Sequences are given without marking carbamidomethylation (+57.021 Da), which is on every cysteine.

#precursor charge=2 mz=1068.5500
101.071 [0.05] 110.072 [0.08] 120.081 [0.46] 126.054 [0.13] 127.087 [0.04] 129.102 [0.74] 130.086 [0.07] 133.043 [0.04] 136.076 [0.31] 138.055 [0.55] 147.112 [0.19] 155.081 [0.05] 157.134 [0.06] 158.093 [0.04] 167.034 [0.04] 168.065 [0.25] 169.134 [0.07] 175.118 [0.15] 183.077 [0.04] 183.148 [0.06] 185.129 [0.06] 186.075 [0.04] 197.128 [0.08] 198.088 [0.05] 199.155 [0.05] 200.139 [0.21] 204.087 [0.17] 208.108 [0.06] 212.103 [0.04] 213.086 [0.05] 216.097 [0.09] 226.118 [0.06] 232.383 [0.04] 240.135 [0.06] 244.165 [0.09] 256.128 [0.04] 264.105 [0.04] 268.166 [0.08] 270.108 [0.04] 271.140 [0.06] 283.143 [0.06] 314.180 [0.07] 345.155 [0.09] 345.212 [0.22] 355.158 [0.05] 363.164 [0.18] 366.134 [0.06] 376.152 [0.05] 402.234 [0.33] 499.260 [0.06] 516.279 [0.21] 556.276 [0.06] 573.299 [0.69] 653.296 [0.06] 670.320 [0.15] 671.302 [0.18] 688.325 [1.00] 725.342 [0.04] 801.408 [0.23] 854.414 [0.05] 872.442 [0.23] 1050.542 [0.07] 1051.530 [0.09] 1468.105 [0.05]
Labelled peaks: 147.112 (y_1) | 345.212 (y_3) | 402.234 (y_4) | 516.279 (y_5) | 573.299 (y_6) | 688.325 (y_7) | 801.408 (y_8) | 872.442 (y_9) | 200.139 (b_2) | 314.180 (b_3) | 129.102 (y_1-H2O) | 130.086 (y_1-NH3) | 556.276 (y_6-NH3) | 670.320 (y_7-H2O) | 671.302 (y_7-NH3) | 127.087 (int GP-CO) | 155.081 (int GP) | 157.134 (int AI-CO) | 169.134 (int PV-CO) | 185.129 (int AI) | 197.128 (int PV) | 198.088 (int NT-H2O) | 216.097 (int NT) | 256.128 (int GPT) | 268.166 (int PVA) | 345.155 (int NTF-H2O) | 363.164 (int NTF) | 120.081 (immonium F) | 136.076 (immonium Y)
Sequence: AKNTFYETLPVAIN[Deamidated]GNGPTK [99%]
Modifications: deamidation on N14
Theoretical neutral mass: 2135.0899 Da
Explained intensity: 69%
Cleavages seen: 10 of 19
Measured neutral mass: 2135.085 Da
Order taken from the database: A1-K2, T4-V11, P18-T19

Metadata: The sample originates from Homo sapiens. Sample details: strain: HUVEC (primary human umbilical vein endothelial cells); material: endothelial cells; treatment: interleukin 1-beta; extract: cytoplasmic fraction; method: Q Exactive, data-dependent acquisition, label-free. The protease here was trypsin. Fragment ions were generated by HCD.